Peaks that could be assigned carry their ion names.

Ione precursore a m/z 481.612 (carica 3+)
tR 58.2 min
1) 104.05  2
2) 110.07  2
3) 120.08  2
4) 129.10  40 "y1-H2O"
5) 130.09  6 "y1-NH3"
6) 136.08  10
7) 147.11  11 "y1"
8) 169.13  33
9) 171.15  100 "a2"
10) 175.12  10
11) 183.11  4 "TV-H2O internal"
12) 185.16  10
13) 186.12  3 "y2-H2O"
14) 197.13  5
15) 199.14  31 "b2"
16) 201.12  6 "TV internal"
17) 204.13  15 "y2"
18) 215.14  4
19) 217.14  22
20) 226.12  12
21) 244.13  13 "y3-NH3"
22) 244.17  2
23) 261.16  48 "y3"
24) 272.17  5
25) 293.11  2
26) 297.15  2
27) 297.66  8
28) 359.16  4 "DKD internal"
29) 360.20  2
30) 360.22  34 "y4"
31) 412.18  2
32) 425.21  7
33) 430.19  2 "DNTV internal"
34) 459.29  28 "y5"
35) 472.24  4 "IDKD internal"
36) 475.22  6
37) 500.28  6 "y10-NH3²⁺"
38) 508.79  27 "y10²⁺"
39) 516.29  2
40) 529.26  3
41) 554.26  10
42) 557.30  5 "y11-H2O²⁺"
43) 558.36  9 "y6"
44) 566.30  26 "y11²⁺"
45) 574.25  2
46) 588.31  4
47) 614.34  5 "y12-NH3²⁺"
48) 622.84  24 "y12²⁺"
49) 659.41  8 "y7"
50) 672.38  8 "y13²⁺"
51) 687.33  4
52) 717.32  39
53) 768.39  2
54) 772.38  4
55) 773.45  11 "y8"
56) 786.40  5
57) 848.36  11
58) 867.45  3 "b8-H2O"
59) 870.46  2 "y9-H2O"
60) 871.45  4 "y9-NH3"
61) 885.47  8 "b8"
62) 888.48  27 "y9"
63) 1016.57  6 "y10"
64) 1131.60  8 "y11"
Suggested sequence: VVIDKDNTVVVGGK
Confidence: 99%
Calculated monoisotopic mass: 1441.8140 Da | Matched intensity: 69% | Bonds covered: 13 of 13 | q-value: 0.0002 | Residues the ladder does not order: none

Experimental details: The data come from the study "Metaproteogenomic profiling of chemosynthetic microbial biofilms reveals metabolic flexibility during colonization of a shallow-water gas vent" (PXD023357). Sample details: organism: microbial mat metagenome (Epsilon- and Gammaproteobacteria); material: filamentous microbial biofilm; setting: shallow-water marine gas vent, about 3 m depth; extract: total protein, Laemmli buffer and urea, in-gel trypsin digest; method: label-free nanoLC-MS/MS, C18, Q Exactive HF, data-dependent acquisition. Enzyme used for proteolysis: trypsin.